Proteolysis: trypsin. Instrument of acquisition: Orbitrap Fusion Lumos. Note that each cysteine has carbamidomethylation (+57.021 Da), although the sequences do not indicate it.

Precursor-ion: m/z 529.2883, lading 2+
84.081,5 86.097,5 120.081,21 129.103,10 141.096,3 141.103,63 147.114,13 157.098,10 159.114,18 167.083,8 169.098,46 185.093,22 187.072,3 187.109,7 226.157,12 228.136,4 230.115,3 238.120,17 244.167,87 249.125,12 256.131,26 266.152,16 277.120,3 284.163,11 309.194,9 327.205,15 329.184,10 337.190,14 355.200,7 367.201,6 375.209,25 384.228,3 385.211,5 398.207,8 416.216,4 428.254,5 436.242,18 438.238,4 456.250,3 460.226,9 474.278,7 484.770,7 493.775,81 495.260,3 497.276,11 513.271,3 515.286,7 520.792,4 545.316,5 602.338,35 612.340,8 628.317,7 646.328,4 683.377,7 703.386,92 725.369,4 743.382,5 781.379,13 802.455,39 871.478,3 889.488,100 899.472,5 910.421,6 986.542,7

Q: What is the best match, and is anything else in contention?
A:
#1 APSVTGAVMPK	secure

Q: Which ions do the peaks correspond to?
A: 84.081 -> imm K-NH3 | 129.103 -> y1-H2O+ | 141.103 -> a2+ | 147.114 -> y1+ | 157.098 -> int PS-CO | 159.114 -> int SV-CO | 167.083 -> int PS-H2O | 169.098 -> b2+ | 185.093 -> int PS | 187.109 -> int SV | 226.157 -> y2-H2O+ | 228.136 -> a3+ | 230.115 -> int TGA | 238.120 -> b3-H2O+ | 244.167 -> y2+ | 256.131 -> b3+ | 266.152 -> int PSV-H2O | 284.163 -> int PSV | 327.205 -> a4+ | 329.184 -> int VTGA | 337.190 -> b4-H2O+ | 355.200 -> b4+ | 375.209 -> y3+ | 385.211 -> int PSVT | 428.254 -> a5+ | 436.242 -> y9-H2O++ | 438.238 -> b5-H2O+ | 456.250 -> b5+ | 474.278 -> y4+ | 484.770 -> y10-H2O++ | 493.775 -> y10++ | 495.260 -> b6-H2O+ | 513.271 -> b6+ | 545.316 -> y5+ | 602.338 -> y6+ | 683.377 -> b8+ | 703.386 -> y7+ | 802.455 -> y8+ | 871.478 -> y9-H2O+ | 889.488 -> y9+ | 986.542 -> y10+